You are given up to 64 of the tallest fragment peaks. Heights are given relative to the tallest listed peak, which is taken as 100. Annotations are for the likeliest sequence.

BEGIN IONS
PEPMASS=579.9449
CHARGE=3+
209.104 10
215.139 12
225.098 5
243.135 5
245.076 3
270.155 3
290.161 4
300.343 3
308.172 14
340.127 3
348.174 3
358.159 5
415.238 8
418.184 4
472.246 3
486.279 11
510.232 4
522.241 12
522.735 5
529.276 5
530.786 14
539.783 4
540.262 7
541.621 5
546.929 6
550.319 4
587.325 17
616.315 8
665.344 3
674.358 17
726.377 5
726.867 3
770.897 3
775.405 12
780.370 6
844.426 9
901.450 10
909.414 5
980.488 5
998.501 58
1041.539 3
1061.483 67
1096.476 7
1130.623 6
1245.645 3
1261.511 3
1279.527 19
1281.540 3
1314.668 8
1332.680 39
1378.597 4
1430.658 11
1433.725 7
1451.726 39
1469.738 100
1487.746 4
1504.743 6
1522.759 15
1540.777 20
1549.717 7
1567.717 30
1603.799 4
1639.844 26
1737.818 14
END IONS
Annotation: 1469.738 y14-H3PO4+ | 998.501 y10-H3PO4+ | 1332.680 y13-H3PO4+ | 1567.717 y14+ | 1540.777 y15-H3PO4+ | 674.358 y6+ | 587.325 y5+ | 308.172 b3+ | 1737.818 precursor+ | 775.405 y7+ | 486.279 y4+ | 1430.658 y13+ | 209.104 int AH | 901.450 y9-H3PO4+ | 844.426 y8-H3PO4+ | 415.238 y3+ | 1549.717 y14-H2O+ | 1096.476 y10+ | 1130.623 y11-H3PO4+ | 225.098 int HS | 510.232 b5+ | 290.161 b3-H2O+ | 1245.645 y12-H3PO4+ | 472.246 int HSDK[Label:2H(4)] | 340.127 int HSD | 770.897 y15-H3PO4++
Sequence: VAHSDK[Label:2H(4)]PGS[Phospho]TSTASFR[Label:13C(6)] - 0.95
Chemical formula: C63[13C]6H107[2H]4N22O28P
Calculated mass: 1736.8128 Da
Precursor error: +0.0 ppm
Matched intensity: 55%
Bonds covered: 9 of 15
Measured neutral mass: 1736.813 Da
Order taken from the database: V1-A2, S4-D5, P7-S9, S14-R16

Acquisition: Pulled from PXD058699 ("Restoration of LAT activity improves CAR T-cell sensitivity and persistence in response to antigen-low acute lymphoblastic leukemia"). Organism: Homo sapiens. The protein sample was treated with trypsin for digestion. The data come from Q Exactive HF-X. Charge deconvolution was applied to those fragments whose charge was readable.